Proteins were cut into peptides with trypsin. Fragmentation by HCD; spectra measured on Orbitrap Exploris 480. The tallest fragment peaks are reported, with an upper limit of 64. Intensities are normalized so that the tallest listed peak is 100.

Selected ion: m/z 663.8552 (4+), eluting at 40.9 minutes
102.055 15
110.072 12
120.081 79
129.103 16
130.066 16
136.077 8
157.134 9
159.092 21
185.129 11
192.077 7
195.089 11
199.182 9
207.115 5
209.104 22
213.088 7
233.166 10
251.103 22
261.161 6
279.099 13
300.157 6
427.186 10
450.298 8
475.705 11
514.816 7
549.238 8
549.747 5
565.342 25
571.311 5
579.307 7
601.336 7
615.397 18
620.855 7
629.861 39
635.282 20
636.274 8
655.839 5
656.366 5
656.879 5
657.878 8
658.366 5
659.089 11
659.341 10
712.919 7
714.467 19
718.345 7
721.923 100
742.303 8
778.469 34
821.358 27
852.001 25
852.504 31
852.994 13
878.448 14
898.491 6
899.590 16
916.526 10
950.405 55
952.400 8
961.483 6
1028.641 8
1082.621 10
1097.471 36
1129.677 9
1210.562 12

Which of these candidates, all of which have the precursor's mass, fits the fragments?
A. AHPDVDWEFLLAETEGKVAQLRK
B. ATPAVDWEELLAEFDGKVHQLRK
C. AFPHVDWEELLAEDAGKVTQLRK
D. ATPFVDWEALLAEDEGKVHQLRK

A (AHPDVDWEFLLAETEGKVAQLRK). Matched ions (b and y): 20 for A, 0 for B, 1 for C and 0 for D.

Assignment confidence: very strong
Explained peaks: y5 (615.397), y6 (714.467), y8 (899.590), y8^2 (450.298), y9^2 (514.816), y10 (1129.677), y10^2 (565.342), y11^2 (629.861), y13^2 (721.923), y14^2 (778.469), y15^2 (852.001), y16^2 (916.526), b2 (209.104), b6 (635.282), b7 (821.358), b8 (950.405), b8^2 (475.705), b9 (1097.471), b9^2 (549.238), b10 (1210.562), y1-18 (129.103), y11-18^2 (620.855), y13-18^2 (712.919), internal LA-28 (157.134), internal LA (185.129), internal PD (213.088), internal FL-28 (233.166), internal FL (261.161), internal PDVD (427.186), imm(E) (102.055), imm(H) (110.072), imm(F) (120.081), imm(W) (159.092), y15^2+i (852.504)